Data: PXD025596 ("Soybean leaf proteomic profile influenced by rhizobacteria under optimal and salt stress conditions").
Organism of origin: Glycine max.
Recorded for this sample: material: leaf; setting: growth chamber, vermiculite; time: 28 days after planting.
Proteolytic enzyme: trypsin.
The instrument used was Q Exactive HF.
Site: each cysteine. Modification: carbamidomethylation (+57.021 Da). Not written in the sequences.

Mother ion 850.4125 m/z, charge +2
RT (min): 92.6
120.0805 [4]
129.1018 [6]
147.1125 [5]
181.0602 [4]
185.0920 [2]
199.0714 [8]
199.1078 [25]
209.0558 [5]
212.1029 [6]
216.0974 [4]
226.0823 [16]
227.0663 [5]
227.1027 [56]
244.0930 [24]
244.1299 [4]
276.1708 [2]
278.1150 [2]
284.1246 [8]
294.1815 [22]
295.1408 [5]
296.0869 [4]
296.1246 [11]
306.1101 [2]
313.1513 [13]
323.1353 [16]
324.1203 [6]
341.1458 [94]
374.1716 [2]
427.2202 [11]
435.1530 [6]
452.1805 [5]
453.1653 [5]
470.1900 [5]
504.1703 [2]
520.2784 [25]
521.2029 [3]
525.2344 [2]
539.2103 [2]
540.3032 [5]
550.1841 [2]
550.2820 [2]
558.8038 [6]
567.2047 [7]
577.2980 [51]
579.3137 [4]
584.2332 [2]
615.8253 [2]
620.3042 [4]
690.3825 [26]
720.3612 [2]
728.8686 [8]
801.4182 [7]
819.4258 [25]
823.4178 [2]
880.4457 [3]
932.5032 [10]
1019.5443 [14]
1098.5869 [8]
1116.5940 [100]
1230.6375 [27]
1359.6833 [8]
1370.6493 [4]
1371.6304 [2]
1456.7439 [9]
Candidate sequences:
1. ENPENPSIELGPEFK	0.99
PTMs: none; Molecular formula: C75H114N18O27; Calculated mass: 1698.8101 Da; Mass error: +0.2 ppm; Explained intensity: 90%; Precursor neutral mass: 1698.810 Da; Order taken from the database: E1-N2, P12-E13
Annotated peaks:
120.0805  imm(F)
129.1018  y1-H2O
147.1125  y1
185.0920  internal-PS
199.1078  internal-PE-CO
212.1029  internal-NP
216.0974  a2
226.0823  b2-H2O
227.0663  b2-NH3
227.1027  internal-PE
244.0930  b2
276.1708  y2-H2O
284.1246  internal-GPE
294.1815  y2
313.1513  a3
323.1353  b3-H2O
324.1203  b3-NH3
341.1458  b3
374.1716  internal-PEF
427.2202  internal-PSIE
452.1805  b4-H2O
453.1653  b4-NH3
470.1900  b4
520.2784  y4
525.2344  internal-PENPS
540.3032  internal-PSIEL
550.2820  y10-NH3^2+
558.8038  y10^2+
567.2047  b5-NH3
577.2980  y5
584.2332  b5
615.8253  y11^2+
690.3825  y6
720.3612  y13-NH3^2+
728.8686  y13^2+
801.4182  y7-H2O
819.4258  y7
932.5032  y8
1019.5443  y9
1098.5869  y10-H2O
1116.5940  y10
1230.6375  y11
1359.6833  y12
1456.7439  y13